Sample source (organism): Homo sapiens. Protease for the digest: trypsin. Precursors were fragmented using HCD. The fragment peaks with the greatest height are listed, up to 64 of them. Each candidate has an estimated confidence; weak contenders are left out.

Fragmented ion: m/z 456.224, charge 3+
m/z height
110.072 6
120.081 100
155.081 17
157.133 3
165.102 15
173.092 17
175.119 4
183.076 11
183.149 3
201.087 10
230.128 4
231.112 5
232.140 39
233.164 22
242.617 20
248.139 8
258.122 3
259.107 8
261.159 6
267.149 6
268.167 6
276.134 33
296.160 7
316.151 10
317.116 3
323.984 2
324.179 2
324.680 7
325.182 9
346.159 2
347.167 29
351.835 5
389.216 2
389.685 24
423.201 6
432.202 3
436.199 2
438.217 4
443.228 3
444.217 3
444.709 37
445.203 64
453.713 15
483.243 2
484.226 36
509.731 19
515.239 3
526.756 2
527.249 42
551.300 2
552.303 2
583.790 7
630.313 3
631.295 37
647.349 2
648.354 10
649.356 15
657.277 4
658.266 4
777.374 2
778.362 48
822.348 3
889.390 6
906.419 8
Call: EALFQFFHN[Deamidated]GR (0.99)
Modifications: deamidation on N9
Calculated monoisotopic mass: 1365.6466 Da
Matched intensity: 74%
Protein: Inositol hexakisphosphate kinase 2 (IP6K2, Q9UHH9)
Position in protein: 287-297
Residues whose order the peaks leave open: E1-A2
Annotated peaks:
- 175.119: y1 +R
- 232.140: y2 +G
- 347.167: y3 +N[Deamidated]
- 484.226: y4 +H
- 242.617: y4(2+)
- 631.295: y5 +F
- 316.151: y5(2+)
- 778.362: y6 +F
- 389.685: y6(2+)
- 906.419: y7 +Q
- 453.713: y7(2+)
- 527.249: y8(2+) +F
- 351.835: y8(3+)
- 583.790: y9(2+) +L
- 201.087: b2 +EA
- 889.390: y7-NH3
- 445.203: y7-NH3(2+)
- 183.076: b2-H2O
- 296.160: b3-H2O
- 443.228: b4-H2O
- 173.092: a2
- 233.164: int LF-CO
- 248.139: int FQ-CO
- 261.159: int LF
- 276.134: int FQ
- 389.216: int LFQ
- 423.201: int FQF
- 432.202: int FFH
- 110.072: H immonium
- 120.081: F immonium